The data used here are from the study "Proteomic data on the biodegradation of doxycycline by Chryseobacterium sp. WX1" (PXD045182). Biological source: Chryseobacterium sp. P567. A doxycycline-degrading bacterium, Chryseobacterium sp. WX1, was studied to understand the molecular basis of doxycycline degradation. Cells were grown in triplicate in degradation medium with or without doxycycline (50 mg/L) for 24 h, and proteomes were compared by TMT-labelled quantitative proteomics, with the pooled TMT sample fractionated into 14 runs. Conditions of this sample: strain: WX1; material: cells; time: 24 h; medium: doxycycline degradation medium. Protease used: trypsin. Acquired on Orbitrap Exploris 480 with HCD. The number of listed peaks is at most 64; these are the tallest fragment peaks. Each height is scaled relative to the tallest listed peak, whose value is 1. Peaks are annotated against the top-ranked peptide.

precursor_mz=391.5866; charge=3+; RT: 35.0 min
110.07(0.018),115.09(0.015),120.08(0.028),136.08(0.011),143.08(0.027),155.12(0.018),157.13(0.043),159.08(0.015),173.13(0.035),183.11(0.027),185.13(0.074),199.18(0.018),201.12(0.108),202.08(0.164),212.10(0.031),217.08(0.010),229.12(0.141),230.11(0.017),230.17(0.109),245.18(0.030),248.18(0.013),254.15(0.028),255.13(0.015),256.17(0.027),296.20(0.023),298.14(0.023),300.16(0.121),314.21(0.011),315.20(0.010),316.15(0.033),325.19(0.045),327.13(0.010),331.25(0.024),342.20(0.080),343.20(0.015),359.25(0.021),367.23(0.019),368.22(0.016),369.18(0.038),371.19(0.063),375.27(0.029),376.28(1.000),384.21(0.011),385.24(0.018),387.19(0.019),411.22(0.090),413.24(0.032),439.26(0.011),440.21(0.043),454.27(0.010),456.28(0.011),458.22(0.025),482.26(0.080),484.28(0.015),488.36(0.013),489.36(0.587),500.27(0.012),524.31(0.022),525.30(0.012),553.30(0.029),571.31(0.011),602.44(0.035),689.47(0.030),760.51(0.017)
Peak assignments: int AA-CO 115.09, int AA 143.08, int LA-CO 157.13, int AS 159.08, int LA 185.13, a2 201.12, int AAS-H2O 212.10, b2 229.12, int AAS 230.11, tag ion 230.17, y2²⁺ 245.18, int LAA 256.17, int DLA 300.16, a3 314.21, b3 342.20, int LAAS 343.20, y1-NH3 359.25, int DLAA 371.19, y1 376.28, a4 385.24, b4 413.24, a5 456.28, b5 484.28, y2 489.36, b6-H2O 553.30, b6 571.31, y3 602.44, y4 689.47, y5 760.51
Candidate peptides: {"LDLAASIIK(+229.16)": "99%"}
Modifications: a TMT 6/10/11-plex tag on K9 | Elemental formula: C51[13C]4H98N11[15N]O15 | Mass error: +0.0 ppm | Intensity explained: 73% | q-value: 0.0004 | Precursor neutral mass: 1171.738 Da